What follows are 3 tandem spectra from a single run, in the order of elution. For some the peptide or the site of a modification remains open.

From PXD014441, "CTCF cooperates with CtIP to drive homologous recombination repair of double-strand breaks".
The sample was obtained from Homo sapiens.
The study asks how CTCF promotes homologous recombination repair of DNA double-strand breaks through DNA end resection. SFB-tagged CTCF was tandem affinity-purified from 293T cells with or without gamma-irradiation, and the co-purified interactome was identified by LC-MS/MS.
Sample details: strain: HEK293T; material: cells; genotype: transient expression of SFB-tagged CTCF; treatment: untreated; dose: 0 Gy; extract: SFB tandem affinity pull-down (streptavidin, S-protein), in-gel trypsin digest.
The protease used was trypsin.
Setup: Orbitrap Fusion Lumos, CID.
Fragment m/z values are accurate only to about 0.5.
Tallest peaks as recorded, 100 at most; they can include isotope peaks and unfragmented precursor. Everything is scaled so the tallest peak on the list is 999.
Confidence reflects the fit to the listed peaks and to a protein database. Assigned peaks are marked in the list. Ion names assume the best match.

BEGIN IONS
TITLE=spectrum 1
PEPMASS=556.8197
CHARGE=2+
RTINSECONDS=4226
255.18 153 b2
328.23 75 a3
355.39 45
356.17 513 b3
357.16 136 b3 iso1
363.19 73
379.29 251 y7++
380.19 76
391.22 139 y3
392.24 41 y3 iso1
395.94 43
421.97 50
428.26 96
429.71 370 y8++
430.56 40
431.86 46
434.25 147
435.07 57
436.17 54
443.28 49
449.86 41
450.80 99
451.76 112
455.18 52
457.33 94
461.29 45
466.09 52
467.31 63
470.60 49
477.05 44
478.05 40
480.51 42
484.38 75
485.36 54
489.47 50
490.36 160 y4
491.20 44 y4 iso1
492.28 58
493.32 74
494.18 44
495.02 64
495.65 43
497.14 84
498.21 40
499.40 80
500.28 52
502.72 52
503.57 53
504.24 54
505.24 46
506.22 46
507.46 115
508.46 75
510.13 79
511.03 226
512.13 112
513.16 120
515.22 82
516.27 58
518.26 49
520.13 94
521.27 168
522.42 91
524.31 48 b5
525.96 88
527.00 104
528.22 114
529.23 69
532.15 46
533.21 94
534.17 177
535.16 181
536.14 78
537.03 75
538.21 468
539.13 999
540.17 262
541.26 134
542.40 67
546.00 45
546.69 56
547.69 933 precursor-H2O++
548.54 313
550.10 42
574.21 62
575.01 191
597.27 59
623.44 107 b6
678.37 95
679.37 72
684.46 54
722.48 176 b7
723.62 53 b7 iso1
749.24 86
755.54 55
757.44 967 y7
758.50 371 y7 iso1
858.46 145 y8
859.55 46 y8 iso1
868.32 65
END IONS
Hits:
  [+27.9949]-LITPAVVSER | leaning, 80%

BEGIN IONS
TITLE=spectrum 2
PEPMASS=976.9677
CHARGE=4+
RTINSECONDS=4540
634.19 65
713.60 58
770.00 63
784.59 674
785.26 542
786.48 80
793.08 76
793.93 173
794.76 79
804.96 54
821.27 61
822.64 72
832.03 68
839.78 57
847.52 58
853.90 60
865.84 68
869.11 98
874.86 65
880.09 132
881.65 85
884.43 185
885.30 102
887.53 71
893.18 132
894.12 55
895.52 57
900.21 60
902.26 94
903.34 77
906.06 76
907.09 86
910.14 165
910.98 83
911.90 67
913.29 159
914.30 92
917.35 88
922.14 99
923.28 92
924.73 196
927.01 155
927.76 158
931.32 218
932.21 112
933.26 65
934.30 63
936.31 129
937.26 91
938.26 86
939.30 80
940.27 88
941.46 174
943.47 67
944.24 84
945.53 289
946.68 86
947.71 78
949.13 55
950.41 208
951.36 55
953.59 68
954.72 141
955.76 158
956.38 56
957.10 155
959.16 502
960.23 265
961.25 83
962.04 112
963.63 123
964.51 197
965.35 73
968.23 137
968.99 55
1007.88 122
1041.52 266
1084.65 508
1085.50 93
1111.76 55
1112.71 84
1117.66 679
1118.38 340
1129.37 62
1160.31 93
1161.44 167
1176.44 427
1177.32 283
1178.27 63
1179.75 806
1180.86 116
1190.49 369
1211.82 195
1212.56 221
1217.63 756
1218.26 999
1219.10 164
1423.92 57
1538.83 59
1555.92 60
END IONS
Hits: unidentified

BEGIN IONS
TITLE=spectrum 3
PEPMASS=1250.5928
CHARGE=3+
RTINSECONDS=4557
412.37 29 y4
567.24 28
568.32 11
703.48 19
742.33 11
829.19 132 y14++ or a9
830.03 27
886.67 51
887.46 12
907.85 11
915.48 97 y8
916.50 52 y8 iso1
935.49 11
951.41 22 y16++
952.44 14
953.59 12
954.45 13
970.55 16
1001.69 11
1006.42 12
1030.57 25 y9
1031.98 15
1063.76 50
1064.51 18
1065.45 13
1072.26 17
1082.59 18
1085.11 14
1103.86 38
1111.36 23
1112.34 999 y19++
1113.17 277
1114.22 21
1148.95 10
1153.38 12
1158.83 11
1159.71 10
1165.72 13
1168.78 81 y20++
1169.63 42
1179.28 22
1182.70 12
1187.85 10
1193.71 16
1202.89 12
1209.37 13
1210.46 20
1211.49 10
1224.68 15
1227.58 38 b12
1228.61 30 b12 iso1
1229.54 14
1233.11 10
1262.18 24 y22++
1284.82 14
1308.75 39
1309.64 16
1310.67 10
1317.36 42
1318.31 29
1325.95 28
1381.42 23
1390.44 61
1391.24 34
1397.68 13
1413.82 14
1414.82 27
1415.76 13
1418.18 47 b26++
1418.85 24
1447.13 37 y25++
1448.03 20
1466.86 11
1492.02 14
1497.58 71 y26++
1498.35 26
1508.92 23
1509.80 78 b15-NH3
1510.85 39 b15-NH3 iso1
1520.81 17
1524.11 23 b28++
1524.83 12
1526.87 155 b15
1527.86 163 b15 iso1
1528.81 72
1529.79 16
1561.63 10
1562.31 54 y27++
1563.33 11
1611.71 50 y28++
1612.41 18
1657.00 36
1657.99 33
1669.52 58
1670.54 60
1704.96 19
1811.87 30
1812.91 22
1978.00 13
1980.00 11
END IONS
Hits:
  VGANGEVETLEQGELPPQEDPSWQ[+0.9840]KDPDYQPPAK | leaning, 75%
  VGANGEVETLEQGELPPQ[+0.9840]EDPSWQKDPDYQPPAK | doubtful, 10%
  VGANGEVETLEQ[+0.9840]GELPPQEDPSWQKDPDYQPPAK | doubtful, 5%
Positional isomers that this scan does not fully resolve.